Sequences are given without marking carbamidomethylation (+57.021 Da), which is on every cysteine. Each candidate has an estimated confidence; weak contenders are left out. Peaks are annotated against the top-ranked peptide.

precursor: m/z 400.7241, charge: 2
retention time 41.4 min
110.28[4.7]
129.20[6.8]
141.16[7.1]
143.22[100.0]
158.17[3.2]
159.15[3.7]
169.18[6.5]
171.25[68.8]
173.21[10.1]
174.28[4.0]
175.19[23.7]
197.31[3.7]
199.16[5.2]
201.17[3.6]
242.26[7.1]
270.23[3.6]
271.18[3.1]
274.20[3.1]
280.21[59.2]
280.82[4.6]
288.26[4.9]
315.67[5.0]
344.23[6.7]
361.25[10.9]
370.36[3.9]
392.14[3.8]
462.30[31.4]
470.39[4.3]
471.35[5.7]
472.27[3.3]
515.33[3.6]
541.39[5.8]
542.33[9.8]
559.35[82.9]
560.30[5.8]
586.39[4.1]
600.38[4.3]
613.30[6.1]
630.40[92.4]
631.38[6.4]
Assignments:
y1 +R: 175.19
y2 +W: 361.25
y3 +T: 462.30
y4 +P: 559.35
y4++: 280.21
y5 +A: 630.40
b2 +AV: 171.25
b3 +A: 242.26
y1-NH3: 158.17
y2-NH3: 344.23
y4-H2O: 541.39
y4-NH3: 542.33
a2: 143.22
imm. W: 159.15
y4 M+1: 560.30
y5 M+1: 631.38
Possible sequences:
1. AVAPTWR 99%
Mods: none; Molecular formula: C37H57N11O9; Monoisotopic mass: 799.4341 Da; Explained intensity: 82%; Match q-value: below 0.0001

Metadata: The sample was obtained from Salmonella phage SPN3US. Conditions of this sample: material: cells; medium: M9CA medium with glucose. Digestion of the proteins employed trypsin. Acquisition instrument: Orbitrap Fusion Lumos. Fragments were measured at unit resolution, so match them within 0.5 m/z.